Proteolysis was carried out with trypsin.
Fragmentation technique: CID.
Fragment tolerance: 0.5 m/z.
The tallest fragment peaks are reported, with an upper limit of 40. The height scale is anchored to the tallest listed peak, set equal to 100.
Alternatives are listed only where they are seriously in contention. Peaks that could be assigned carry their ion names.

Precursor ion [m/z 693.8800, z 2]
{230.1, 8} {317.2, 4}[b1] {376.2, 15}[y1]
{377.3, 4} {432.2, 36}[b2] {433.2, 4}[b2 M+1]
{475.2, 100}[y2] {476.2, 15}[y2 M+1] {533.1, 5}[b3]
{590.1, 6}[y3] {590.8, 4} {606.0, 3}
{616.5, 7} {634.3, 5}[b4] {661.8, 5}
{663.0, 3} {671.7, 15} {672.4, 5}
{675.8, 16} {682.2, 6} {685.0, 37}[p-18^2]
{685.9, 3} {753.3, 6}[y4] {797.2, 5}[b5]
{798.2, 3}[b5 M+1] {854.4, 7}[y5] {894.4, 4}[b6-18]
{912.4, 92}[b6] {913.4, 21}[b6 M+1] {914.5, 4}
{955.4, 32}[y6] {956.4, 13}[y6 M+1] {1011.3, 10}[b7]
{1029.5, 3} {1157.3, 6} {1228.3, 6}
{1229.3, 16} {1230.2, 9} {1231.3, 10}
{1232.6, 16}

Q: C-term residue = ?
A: Lysine [K].

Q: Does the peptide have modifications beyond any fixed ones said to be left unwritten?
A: Yes. Modification list: a TMT 6/10/11-plex tag on the N-terminus and a TMT 6/10/11-plex tag on K8.

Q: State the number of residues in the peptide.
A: It contains 8 residues.

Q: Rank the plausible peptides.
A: [TMT6plex]-SDTTYDVK[TMT6plex]
Match confidence: near certain, 99%
Other candidates: none close

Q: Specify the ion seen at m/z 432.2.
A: m/z 432.2 is labelled b2, which refers to the first 2 residues (SD), charge 1+.